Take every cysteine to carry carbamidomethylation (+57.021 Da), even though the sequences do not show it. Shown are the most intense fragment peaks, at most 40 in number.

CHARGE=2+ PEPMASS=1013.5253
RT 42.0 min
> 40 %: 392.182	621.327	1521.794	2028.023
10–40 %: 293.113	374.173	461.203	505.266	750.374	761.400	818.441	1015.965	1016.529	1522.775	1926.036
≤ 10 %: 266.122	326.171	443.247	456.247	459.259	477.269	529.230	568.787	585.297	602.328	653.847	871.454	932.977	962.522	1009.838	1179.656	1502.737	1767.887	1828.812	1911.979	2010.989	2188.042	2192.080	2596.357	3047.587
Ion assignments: y5+ = 621.327, y6+ +E = 750.374, y8+ +IV = 962.522, y13+ = 1521.794, y13++ = 761.400, b2+ +EY = 293.113, b3+ +V = 392.182, b4+ +L = 505.266, b5+ +P = 602.328, b3-H2O+ = 374.173, VEP internal = 326.171, PTEK internal = 456.247, PSFE internal = 461.203
Leading candidate: EYVLPSFEVIVEPTEKF
ID confidence: probable
PTMs: none | Formula: C97H144N18O29 | Calculated mass: 2025.0347 Da | Error: +0.7 ppm | Cleavages seen: 7 of 16 | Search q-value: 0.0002 | From protein: Complement C3 (C3, P01024) | Organism: Homo sapiens | Specificity: one end was not made by the enzyme | Residues whose order the peaks leave open: E1-Y2, S6-V9, I10-V11, P13-F17

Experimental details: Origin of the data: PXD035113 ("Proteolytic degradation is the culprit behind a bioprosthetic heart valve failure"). The analysed material came from Homo sapiens. The enzyme used for digestion was trypsin. The experiment used maXis as its mass spectrometer.